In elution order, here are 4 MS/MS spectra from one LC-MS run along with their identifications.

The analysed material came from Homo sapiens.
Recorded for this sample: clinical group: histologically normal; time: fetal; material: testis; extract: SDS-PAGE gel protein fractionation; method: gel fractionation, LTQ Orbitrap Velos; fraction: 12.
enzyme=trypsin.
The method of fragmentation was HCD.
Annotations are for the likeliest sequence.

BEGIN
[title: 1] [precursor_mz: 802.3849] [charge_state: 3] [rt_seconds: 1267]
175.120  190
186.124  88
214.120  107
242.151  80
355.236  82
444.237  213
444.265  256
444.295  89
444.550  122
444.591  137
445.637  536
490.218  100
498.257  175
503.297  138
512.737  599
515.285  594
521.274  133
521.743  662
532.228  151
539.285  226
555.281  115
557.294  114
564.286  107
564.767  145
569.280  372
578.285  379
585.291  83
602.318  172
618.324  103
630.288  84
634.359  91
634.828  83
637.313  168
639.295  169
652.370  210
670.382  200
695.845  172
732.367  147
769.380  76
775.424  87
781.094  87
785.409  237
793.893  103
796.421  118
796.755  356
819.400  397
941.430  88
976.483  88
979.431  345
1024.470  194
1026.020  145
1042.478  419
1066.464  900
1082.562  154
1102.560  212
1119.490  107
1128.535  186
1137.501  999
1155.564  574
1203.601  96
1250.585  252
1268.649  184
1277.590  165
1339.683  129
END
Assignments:
mz,ion
175.120,y1+ +R
503.297,y4+ +QTV
618.324,y5+ +D
732.367,y6+ +N
819.400,y7+ +S
979.431,y8+ +C[Carbamidomethyl]
490.218,y8++
1066.464,y9+ +S
1137.501,y10+ +A
1250.585,y11+ +I
769.380,b6+
941.430,b8+ +DG
1042.478,b9+ +T
521.743,b9++
1155.564,b10+ +L
578.285,b10++
1268.649,b11+ +I
634.828,b11++
1339.683,b12+ +A
1119.490,y10-H2O+
1024.470,b9-H2O+
512.737,b9-H2O++
569.280,b10-H2O++
Peptide matches: {"[Carbamyl]-MVRPNQDGTLIASC[Carbamidomethyl]SNDQTVR": "99%"}
Matched intensity: 52%; Organism: Homo sapiens; Measured neutral mass: 2404.133 Da; Stretches of unproven order: M1-Q6, D7-G8, Q18-V20

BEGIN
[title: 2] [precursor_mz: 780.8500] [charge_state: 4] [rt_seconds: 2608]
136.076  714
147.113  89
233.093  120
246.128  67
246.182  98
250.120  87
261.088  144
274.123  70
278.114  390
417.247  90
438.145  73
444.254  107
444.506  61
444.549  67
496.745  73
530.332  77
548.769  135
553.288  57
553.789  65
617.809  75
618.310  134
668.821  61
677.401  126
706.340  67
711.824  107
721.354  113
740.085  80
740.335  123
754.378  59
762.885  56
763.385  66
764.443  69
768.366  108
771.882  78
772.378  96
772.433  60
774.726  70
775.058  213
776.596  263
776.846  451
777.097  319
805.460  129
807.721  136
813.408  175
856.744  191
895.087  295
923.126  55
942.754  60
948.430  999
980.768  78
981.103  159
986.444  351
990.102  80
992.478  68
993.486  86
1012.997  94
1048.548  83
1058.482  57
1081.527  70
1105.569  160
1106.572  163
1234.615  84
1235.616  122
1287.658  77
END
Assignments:
mz,ion
147.113,y1+ +K
246.182,y2+ +V
548.769,y9++
706.340,y12++ +TVD
762.885,y13++ +L
813.408,y14++ +T
1012.997,y18++
1081.527,y19++ +H
721.354,y19+++
754.378,y20+++ +V
807.721,y21+++ +C[Carbamidomethyl]
856.744,y22+++ +F
895.087,y23+++ +D
948.430,y24+++ +C[Carbamidomethyl]
986.444,y25+++ +N
740.085,y25++++
278.114,b2+ +YN
438.145,b3+ +C[Carbamidomethyl]
261.088,b2-NH3+
250.120,a2+
776.596,parent-NH3++++
136.076,Y immonium
740.335,y25++++ 13C
763.385,y13++ 13C
776.846,parent-NH3++++ 13C
777.097,parent-NH3++++ 13C2
Peptide matches: {"YNC[Carbamidomethyl]DFC[Carbamidomethyl]VHGNDITLTVDGRDTYEEVK": "99%"}
Matched intensity: 62%; Organism: Homo sapiens; Measured neutral mass: 3119.371 Da; Stretches of unproven order: G9-I12, T15-D17, G18-E24

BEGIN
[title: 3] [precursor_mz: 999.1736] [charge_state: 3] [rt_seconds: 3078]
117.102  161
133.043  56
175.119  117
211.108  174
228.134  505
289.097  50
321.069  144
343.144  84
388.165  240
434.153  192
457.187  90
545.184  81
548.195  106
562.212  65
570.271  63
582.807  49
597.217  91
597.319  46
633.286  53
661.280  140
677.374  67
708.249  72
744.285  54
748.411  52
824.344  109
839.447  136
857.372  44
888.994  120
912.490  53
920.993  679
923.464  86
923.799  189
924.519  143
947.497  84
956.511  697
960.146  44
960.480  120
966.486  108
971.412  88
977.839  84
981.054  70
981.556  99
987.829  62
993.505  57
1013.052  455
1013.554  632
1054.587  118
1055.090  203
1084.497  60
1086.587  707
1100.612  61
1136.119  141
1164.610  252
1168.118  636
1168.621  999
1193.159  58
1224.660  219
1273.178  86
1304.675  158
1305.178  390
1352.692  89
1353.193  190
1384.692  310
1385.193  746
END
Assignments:
mz,ion
175.119,y1+ +R
597.319,y4+ +FM[Oxidation]K
839.447,y6+ +IE
1164.610,y9+ +PLD
582.807,y9++
920.993,y16++
956.511,y17++ +A
1013.052,y18++ +I
1086.587,y19++ +F
1168.118,y20++ +Y
1224.660,y21++ +L
1304.675,y22++ +C[Carbamidomethyl]
1384.692,y23++ +C[Carbamidomethyl]
923.464,y23+++
228.134,b2+ +VQ
388.165,b3+ +C[Carbamidomethyl]
548.195,b4+ +C[Carbamidomethyl]
661.280,b5+ +L
824.344,b6+ +Y
971.412,b7+ +F
1084.497,b8+ +I
1100.612,y9-CH4SO+
888.994,y16-CH4SO++
947.497,y17-H2O++
981.054,y18-CH4SO++
1054.587,y19-CH4SO++
1136.119,y20-CH4SO++
1352.692,y23-CH4SO++
211.108,b2-NH3+
633.286,a5+
977.839,parent-CH4SO+++
993.505,parent-NH3+++
289.097,int. QC[Carbamidomethyl]
321.069,int. C[Carbamidomethyl]C[Carbamidomethyl]
434.153,int. C[Carbamidomethyl]C[Carbamidomethyl]L
562.212,int. QC[Carbamidomethyl]C[Carbamidomethyl]L
597.217,int. C[Carbamidomethyl]C[Carbamidomethyl]LY
133.043,C(cam) immonium
923.799,y23+++ 13C
981.556,y18-CH4SO++ 13C
1013.554,y18++ 13C
1055.090,y19-CH4SO++ 13C
1168.621,y20++ 13C
1305.178,y22++ 13C
1353.193,y23-CH4SO++ 13C
1385.193,y23++ 13C
Peptide matches: {"VQC[Carbamidomethyl]C[Carbamidomethyl]LYFIAPSGHGLKPLDIEFM[Oxidation]KR": "99%"}
Matched intensity: 88%; Organism: Homo sapiens; Measured neutral mass: 2994.499 Da; Stretches of unproven order: V1-Q2, P10-K16, P17-D19, I20-E21, F22-K24

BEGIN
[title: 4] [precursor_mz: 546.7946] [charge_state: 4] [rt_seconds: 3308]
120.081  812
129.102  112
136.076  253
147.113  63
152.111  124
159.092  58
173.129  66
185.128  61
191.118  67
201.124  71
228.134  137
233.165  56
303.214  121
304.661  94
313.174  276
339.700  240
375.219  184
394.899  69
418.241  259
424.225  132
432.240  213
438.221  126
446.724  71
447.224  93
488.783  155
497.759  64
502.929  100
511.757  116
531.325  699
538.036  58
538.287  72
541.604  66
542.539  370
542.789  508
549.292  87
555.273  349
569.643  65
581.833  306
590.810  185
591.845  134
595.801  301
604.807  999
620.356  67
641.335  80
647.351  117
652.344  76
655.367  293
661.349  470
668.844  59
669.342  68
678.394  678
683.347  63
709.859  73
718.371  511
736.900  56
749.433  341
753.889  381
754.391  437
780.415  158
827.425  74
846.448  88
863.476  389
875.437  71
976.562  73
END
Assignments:
mz,ion
147.113,y1+ +K
303.214,y2+ +R
152.111,y2++
418.241,y3+ +D
531.325,y4+ +I
678.394,y5+ +F
339.700,y5++
749.433,y6+ +A
375.219,y6++
863.476,y7+ +N
432.240,y7++
976.562,y8+ +L
488.783,y8++
581.833,y10++ +SV
655.367,y11++ +F
736.900,y12++ +Y
780.415,y13++ +S
313.174,b5++
875.437,b7+ +SY
438.221,b7++
511.757,b8++ +F
555.273,b9++ +S
604.807,b10++ +V
661.349,b11++ +L
718.371,b12++ +N
753.889,b13++ +A
502.929,b13+++
827.425,b14++ +F
129.102,y1-H2O+
846.448,y7-NH3+
304.661,b5-NH3++
595.801,b10-H2O++
652.344,b11-H2O++
709.859,b12-NH3++
542.539,parent-NH3++++
228.134,int. LN
447.224,int. AFID
120.081,F immonium
136.076,Y immonium
542.789,parent-NH3++++ 13C
754.391,b13++ 13C
Peptide matches: {"KRQPDSYFSVLNAFIDRK": "99%"}
Matched intensity: 86%; Organism: Homo sapiens; Measured neutral mass: 2183.149 Da; Stretches of unproven order: K1-D5